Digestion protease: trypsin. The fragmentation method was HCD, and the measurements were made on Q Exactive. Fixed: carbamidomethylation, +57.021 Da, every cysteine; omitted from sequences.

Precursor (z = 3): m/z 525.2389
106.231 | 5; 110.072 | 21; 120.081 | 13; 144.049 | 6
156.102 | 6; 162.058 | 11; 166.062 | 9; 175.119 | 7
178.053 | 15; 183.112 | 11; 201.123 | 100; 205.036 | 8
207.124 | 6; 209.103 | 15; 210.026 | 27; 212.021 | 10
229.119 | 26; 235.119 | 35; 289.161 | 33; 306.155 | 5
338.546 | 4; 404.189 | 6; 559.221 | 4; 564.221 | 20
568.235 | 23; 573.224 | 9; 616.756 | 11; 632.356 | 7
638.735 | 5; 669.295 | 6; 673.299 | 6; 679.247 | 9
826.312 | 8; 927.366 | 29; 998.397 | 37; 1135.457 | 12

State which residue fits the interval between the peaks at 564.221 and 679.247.
The match is aspartate (D): gap 115.026, residue mass 115.027.

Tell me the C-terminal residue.
Arginine, written R.

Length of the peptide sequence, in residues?
Residue count: 13.

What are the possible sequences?
DLLPHATFDCDNR (confident, 99%)

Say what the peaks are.
175.119 y(1); 289.161 y(2); 404.189 y(3); 564.221 y(4); 679.247 y(5); 826.312 y(6); 927.366 y(7); 998.397 y(8); 1135.457 y(9); 568.235 y(9)++; 616.756 y(10)++; 673.299 y(11)++; 229.119 b(2); 559.221 y(9)-H2O++; 201.123 a(2); 207.124 internal PH-CO; 209.103 internal HA; 235.119 internal PH; 306.155 internal PHA; 669.295 internal PHATFD; 110.072 immonium H; 120.081 immonium F

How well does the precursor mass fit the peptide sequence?
The expected m/z is 525.2403, making the error -2.7 ppm.

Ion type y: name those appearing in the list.
y1, y2, y3, y4, y5, y6, y7, y8, y9, y10 and y11.

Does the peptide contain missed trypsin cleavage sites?
No site was missed.